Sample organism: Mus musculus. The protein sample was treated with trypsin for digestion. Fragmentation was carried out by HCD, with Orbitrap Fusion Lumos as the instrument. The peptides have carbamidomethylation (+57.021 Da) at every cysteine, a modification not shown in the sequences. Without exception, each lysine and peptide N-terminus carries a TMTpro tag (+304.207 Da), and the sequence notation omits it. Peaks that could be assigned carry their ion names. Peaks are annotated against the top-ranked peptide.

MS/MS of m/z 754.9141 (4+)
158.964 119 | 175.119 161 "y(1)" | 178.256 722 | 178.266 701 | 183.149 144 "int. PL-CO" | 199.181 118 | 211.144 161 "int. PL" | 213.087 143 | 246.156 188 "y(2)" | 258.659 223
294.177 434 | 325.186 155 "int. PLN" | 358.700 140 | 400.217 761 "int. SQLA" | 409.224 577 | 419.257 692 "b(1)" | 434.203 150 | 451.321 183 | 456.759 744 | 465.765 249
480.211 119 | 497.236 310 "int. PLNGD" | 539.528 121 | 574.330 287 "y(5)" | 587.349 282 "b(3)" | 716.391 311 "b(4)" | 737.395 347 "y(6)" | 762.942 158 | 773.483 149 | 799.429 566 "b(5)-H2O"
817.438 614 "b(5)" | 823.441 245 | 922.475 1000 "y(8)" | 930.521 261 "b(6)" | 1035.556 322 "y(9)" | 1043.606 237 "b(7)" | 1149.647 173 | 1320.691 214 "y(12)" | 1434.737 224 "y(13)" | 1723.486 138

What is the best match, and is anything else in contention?
1. NPAETLLLSEPLNGDLLGQYSQLAR, 99%